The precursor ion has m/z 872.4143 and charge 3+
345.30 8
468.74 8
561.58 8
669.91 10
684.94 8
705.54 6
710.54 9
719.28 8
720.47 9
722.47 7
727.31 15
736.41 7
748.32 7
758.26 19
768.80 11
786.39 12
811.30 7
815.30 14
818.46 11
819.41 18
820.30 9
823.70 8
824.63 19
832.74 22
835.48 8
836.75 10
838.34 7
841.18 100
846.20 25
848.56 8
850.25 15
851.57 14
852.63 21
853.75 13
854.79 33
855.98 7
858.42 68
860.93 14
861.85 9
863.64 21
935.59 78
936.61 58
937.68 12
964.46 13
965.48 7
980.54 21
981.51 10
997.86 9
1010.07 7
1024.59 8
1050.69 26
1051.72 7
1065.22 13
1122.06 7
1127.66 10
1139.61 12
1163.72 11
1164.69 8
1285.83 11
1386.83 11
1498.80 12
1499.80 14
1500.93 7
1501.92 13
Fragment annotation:
  561.58 y(5)
  838.34 y(7) +NY
  935.59 y(8) +P
  1050.69 y(9) +D
  1163.72 y(10) +L
  818.46 y(15) 2+
  1065.22 y(19) 2+
  710.54 y(19) 3+
  1122.06 y(20) 2+ +N
  786.39 y(21) 3+ +L
  824.63 y(22) 3+ +D
  980.54 b(8)
  727.31 b(13) 2+
  841.18 b(15) 2+ +LD
  736.41 b(6)-NH3
  345.30 a(3)
  936.61 y(8) isotope
  981.51 b(8) isotope
  1051.72 y(9) isotope
  1164.69 y(10) isotope
Proposed peptides:
  (carb)-TDLNHENLKGGDDLDPNYVLSSR: very low, 35%
  anything else: moderate, 65%

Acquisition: The sample derives from Mus musculus. Digest: trypsin. The instrument was LTQ Orbitrap Elite, and the fragmentation method was CID. Fragments were measured at unit resolution, so match them within 0.5 m/z.